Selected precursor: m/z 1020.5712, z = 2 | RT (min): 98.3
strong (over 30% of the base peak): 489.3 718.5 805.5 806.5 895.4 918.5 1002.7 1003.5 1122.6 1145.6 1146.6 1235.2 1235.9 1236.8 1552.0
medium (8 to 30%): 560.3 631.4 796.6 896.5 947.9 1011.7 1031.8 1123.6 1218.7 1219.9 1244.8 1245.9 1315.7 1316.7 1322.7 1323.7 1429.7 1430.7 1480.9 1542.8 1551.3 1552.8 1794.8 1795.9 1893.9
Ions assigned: {"y4+": 489.3, "y5+ +A": 560.3, "y6+ +A": 631.4, "y7+ +S": 718.5, "y8+ +S": 805.5, "y9+ +I": 918.5, "y10+ +L": 1031.8, "y11+ +N": 1145.6, "y12+ +V": 1244.8, "y13+ +A": 1315.7, "y14+ +N": 1429.7, "y15+ +I": 1542.8, "b8+": 796.6, "b9+ +V": 895.4, "b11+ +NL": 1122.6, "b12+ +I": 1235.9, "b13+ +S": 1322.7, "b15+ +SA": 1480.9, "b16+ +A": 1552.0, "b18+ +DQ": 1794.8, "b19+ +V": 1893.9, "b12-NH3+": 1218.7, "parent-H2O++": 1011.7, "y8+ isotope": 806.5, "b9+ isotope": 896.5, "b11+ isotope": 1123.6, "y11+ isotope": 1146.6, "b12+ isotope": 1236.8, "y12+ isotope": 1245.9, "y13+ isotope": 1316.7, "b13+ isotope": 1323.7, "y14+ isotope": 1430.7, "b16+ isotope": 1552.8, "b18+ isotope": 1795.9}
Putative IDs:
#1 VVEAVINAVNLISSAADQVK [0.99]
Modifications: none
Intensity explained: 85%
Cleavages seen: 14 of 19
Species: Borreliella burgdorferi

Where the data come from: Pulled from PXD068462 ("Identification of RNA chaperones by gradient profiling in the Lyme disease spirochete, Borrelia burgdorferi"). Taxon: Borreliella burgdorferi. Gradient profiling of Borrelia burgdorferi lysate on a glycerol gradient to find RNA-binding proteins that co-sediment with small RNAs and nascent mRNAs. Proteins in each gradient fraction of one lysate were identified by label-free LC-MS/MS; candidate proteins were then tested for RNA chaperone activity in vitro. Recorded for this sample: run type: fraction series; strain: B31-5A4; material: cell lysate; medium: BSK-II medium; extract: glycerol gradient 10-40% fraction; fraction: fraction 1. Proteins were proteolysed with trypsin. Instrument = LTQ Orbitrap Velos; fragmentation = CID. Fragments were measured at unit resolution, so match them within 0.5 m/z.